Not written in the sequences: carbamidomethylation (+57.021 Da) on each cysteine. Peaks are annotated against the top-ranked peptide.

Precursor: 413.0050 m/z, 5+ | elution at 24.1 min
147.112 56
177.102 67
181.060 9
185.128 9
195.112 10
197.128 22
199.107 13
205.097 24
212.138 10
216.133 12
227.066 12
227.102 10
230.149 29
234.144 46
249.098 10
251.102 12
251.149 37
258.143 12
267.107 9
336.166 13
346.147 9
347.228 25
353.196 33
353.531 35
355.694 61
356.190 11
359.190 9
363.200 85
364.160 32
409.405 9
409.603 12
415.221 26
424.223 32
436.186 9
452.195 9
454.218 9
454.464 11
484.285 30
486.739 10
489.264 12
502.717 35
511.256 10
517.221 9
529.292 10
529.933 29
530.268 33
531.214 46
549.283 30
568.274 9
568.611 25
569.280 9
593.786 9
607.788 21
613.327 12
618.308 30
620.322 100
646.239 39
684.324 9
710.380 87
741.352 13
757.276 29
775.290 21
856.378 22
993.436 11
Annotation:
147.112 → y1
212.138 → b2-H2O
216.133 → y2-H2O
230.149 → b2
234.144 → y2
346.147 → internal-HPE-H2O
347.228 → y3
353.196 → y9+++
353.531 → y9+++ iso1
355.694 → y6++
359.190 → b3
364.160 → internal-HPE
409.405 → prec-H2O^5
409.603 → prec-NH3^5
415.221 → y7-H2O++
424.223 → y7++
484.285 → y4
502.717 → b9++
529.292 → y9++
529.933 → y14+++
530.268 → y14+++ iso1
568.274 → y15+++
607.788 → b11++
613.327 → y5
710.380 → y6
Rank 1: TKEN[Deamidated]GSDRDPLHPEHLSK
Match confidence: 99%
Modifications: deamidation on N4
Calculated mass: 2059.9923 Da
Precursor error: -1.8 ppm
Share of listed intensity explained: 46%
Backbone bonds with an ion: 11 of 17
Source protein: Protein CBFA2T3 (CBFA2T3, O75081)
Residues: 299-316
Taxon: Homo sapiens
Precursor neutral mass: 2059.989 Da

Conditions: The origin of the sample is Homo sapiens. The sample: strain: K562; treatment: none (nuclear proteome); extract: nuclear extract, FASP digest; method: label-free, SAX fractionation; fraction: SAX pH 8. The digesting enzyme was trypsin. The technique used to fragment the peptides was HCD.